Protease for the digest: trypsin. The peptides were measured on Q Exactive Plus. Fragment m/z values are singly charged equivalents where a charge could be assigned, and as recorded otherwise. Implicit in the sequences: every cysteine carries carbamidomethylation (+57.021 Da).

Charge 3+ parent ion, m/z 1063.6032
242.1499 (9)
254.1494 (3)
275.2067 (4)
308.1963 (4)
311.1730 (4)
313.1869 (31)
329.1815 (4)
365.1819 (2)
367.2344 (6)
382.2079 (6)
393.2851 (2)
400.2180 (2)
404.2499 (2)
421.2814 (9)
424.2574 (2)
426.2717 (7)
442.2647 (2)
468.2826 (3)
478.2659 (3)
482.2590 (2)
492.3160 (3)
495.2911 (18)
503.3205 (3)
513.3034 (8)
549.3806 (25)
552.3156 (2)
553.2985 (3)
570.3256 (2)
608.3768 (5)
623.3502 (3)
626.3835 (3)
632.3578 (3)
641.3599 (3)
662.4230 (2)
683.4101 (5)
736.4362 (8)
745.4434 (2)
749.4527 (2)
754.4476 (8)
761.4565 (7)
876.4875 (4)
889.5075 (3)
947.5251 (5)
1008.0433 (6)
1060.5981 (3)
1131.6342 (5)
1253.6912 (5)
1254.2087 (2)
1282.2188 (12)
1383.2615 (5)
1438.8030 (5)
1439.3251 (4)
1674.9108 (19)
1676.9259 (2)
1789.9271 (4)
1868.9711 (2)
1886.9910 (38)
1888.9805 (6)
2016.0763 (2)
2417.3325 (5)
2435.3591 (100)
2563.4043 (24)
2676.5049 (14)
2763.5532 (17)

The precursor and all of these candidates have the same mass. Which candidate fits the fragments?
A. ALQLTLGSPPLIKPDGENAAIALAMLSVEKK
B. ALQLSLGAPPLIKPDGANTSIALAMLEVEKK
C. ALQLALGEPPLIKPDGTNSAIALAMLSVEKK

B, peptide ALQLSLGAPPLIKPDGANTSIALAMLEVEKK.

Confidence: very high
Explained peaks: internal-LQ 242.1499, y2 275.2067, internal-PPL 308.1963, internal-QLS-H2O 311.1730, b3 313.1869, internal-QLS 329.1815, y3 404.2499, internal-PPLI 421.2814, b4 426.2717, internal-LQLS 442.2647, b5-H2O 495.2911, y4 503.3205, b5 513.3034, b6-H2O 608.3768, b6 626.3835, y5 632.3578, b7 683.4101, b8-H2O 736.4362, y6 745.4434, b8 754.4476, y7 876.4875, y8 947.5251, y19++ 1008.0433, y9 1060.5981, y10 1131.6342, y24++ 1253.6912, y25++ 1282.2188, y28++ 1438.8030, y16 1674.9108, y17 1789.9271, y18-H2O 1868.9711, y18 1886.9910, y23-H2O 2417.3325, y23 2435.3591, y25 2563.4043, y26 2676.5049, y27 2763.5532